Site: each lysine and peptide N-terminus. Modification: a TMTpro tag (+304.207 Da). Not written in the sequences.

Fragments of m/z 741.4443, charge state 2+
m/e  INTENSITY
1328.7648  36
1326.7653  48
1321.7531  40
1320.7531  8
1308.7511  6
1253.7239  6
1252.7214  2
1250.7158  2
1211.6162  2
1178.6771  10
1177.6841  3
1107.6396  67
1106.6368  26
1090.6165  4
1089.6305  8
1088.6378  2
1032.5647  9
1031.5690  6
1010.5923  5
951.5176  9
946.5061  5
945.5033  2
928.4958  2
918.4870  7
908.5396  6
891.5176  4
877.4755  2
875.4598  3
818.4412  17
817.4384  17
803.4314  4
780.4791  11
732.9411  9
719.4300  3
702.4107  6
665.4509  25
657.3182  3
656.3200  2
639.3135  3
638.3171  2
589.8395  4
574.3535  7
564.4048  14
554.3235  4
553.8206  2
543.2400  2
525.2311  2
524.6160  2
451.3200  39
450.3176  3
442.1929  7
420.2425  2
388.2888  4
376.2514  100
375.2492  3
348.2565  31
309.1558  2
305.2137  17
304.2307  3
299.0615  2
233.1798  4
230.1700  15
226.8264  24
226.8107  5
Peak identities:
cleaved tag 305.2137
a_1 348.2565
b_1 376.2514
internal PTQD 442.1929
y_1 451.3200
internal PTQDT 543.2400
y_7++ 553.8206
y_2 564.4048
b_3 574.3535
y_3 665.4509
b_4 702.4107
y_4 780.4791
b_5 817.4384
b_5 isotope 818.4412
y_5-NH3 891.5176
y_5 908.5396
b_6 918.4870
b_7 1031.5690
y_7 1106.6368
Hits:
1) APTQDTLK (confidence 99%)
PTMs: only the fixed ones | Explained intensity: 47% | Bond coverage: 6 of 7 | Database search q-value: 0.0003 | Species: Bdellovibrio bacteriovorus | Neutral mass: 1480.874 Da | Order not fixed by the main ion series: P2-T3

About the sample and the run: The sample was sourced from Bdellovibrio bacteriovorus HD100. Sample conditions: strain: HD100 and K-12 MG1655; material: cell pellet; genotype: wild type; medium: Ca/HEPES buffer. The enzyme used for digestion was trypsin. Tandem mass spectra were obtained on Orbitrap Fusion Lumos.